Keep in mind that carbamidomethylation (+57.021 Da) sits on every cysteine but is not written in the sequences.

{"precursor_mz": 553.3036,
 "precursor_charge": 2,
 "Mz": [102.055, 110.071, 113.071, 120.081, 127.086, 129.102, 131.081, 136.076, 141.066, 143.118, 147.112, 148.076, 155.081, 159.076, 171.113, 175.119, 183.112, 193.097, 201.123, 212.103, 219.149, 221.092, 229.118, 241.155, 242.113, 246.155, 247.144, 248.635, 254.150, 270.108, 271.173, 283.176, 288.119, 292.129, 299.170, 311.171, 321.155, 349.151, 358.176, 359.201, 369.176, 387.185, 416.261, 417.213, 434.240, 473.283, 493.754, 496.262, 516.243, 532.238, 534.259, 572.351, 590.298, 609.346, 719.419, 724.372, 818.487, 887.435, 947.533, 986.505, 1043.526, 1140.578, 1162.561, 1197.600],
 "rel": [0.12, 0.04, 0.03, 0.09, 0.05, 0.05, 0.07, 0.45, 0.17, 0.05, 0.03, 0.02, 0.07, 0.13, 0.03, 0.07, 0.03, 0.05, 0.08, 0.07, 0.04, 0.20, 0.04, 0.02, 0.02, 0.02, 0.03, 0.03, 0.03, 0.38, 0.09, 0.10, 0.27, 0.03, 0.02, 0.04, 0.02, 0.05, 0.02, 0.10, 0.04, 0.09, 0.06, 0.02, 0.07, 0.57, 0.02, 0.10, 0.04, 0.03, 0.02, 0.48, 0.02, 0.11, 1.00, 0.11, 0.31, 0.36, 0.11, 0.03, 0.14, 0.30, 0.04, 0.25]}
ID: GTEVFVGGLAR
Confidence: 0.99
Mods: none
Monoisotopic mass: 1104.5928 Da
Precursor error: -0.1 ppm
Matched intensity: 57%
Cleavages seen: 8 of 10
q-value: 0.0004
Measured neutral mass: 1104.593 Da
Residues the ladder does not order: G1-T2, G8-L9
Peak annotations:
102.055: imm E
120.081: imm F
131.081: a2
141.066: b2-18
143.118: internal-GL-28
159.076: b2
171.113: internal-GL
175.119: y1
201.123: internal-EV-28
219.149: internal-VF-28
229.118: internal-EV
246.155: y2
247.144: internal-VF
270.108: b3-18
288.119: b3
299.170: internal-GGLA
369.176: b4-18
387.185: b4
416.261: y4
473.283: y5
516.243: b5-18
534.259: b5
572.351: y6
719.419: y7
818.487: y8
947.533: y9

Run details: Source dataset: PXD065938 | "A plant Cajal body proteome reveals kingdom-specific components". Species of origin: Nicotiana benthamiana. Sample details: material: leaf nuclear fractions and isolated Cajal bodies; extract: fluorescence-activated sorted nuclei and particles, crosslink reversed; method: label-free, Orbitrap Exploris 480, top20 HCD; pooled peak list. The protease here was trypsin. Multiply charged fragments may be listed at their singly charged m/z, since the data were charge-deconvoluted.